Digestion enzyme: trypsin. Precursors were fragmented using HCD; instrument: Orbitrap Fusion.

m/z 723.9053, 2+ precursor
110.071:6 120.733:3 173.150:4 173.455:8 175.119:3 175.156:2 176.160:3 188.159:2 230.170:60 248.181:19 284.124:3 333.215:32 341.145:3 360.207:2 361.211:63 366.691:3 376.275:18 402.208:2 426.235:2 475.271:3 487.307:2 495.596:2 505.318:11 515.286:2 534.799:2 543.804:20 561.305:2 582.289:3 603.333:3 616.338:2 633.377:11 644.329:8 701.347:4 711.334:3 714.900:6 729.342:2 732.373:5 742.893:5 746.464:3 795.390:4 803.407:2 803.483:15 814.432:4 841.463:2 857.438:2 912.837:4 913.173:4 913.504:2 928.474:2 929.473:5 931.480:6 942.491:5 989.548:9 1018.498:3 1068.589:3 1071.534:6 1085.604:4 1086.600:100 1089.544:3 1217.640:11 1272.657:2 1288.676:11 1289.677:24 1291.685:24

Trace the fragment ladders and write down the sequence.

The precursor sits at m/z 723.9053 with charge 2+, so the neutral mass is 1445.796 Da.

y ladder (C-terminus first), start = water + proton (19.018):
y1 376.275: +357.257 = K(+229.16)
y2 505.318: +129.043 = E
y3 633.377: +128.059 = Q
y4 746.464: +113.087 = L/I
y5 803.483: +57.019 = G
y(n) 989.548: +186.065 = a gap that may be W, or A + D, or E + G (this step gives no order)
y(n) 1086.600: +97.052 = P
From the last y ion to the whole peptide (MH+): 360.20 = M with the terminal +229.16

Here is the b series, read from the N-terminus and starting from a proton (1.007):
b1 361.211: +360.204 = M with the terminal +229.16
b3 515.286: +154.075 = a gap that may be G + P (this step gives no order)
b4 644.329: +129.043 = E
b5 701.347: +57.018 = G
b6 814.432: +113.085 = L/I
b7 942.491: +128.059 = Q
b8 1071.534: +129.043 = E
Delta mass, final b ion to full peptide (MH+ minus water): 357.26 = K(+229.16)

Across the two ladders, b 515.286 to the complement of y 989.548: 57.02 = G

The spectrum matches [TMT6plex]-MPGEGLQEK[TMT6plex], whose calculated mass is 1445.795 Da. The masses do not tell L from I, so that choice is not read from the ladders.

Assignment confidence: 0.99
Peak assignments:
mz,ion
230.170,intact tag
284.124,int. PGE
333.215,a1
341.145,int. PGEG
361.211,b1
376.275,y1
487.307,y2-H2O
505.318,y2
515.286,b3
534.799,y8-H2O²⁺
543.804,y8²⁺
582.289,int. PGEGLQ
633.377,y3
644.329,b4
701.347,b5
714.900,prec-H2O²⁺
746.464,y4
803.483,y5
814.432,b6
942.491,b7
989.548,y7
1068.589,y8-H2O
1071.534,b8
1086.600,y8